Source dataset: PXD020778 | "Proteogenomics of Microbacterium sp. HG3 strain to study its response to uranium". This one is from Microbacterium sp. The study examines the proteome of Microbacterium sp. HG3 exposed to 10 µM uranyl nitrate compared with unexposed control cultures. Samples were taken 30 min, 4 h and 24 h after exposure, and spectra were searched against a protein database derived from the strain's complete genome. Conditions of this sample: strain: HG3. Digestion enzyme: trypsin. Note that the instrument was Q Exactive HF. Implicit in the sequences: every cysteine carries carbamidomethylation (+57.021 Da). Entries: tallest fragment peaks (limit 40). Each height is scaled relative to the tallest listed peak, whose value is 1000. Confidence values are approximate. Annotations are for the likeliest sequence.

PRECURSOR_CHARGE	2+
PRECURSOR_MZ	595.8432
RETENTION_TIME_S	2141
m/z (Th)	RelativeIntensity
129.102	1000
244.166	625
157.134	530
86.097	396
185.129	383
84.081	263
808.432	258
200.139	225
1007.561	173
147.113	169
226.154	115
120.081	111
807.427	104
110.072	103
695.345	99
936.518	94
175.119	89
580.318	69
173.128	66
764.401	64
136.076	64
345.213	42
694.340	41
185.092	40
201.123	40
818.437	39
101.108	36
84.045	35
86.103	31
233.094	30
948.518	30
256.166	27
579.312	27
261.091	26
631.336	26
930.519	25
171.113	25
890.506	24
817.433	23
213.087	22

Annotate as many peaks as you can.
147.113: y1+ +K
244.166: y2+ +P
345.213: y3+ +T
579.312: y5+ +SF
694.340: y6+ +D
807.427: y7+ +L
185.129: b2+ +AL
256.166: b3+ +A
129.102: y1-H2O+
226.154: y2-H2O+
157.134: a2+
200.139: internal AK
84.081: immonium K-NH3
86.097: immonium L/I
101.108: immonium K
120.081: immonium F

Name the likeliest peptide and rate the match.
ALAKLDSFTPK
Confidence: 99%

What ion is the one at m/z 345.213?
The ion observed at m/z 345.213 is y3+. It represents the last 3 residues (TPK), charge 1+.

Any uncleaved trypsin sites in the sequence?
1, after K4.

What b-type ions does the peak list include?
b2 and b3.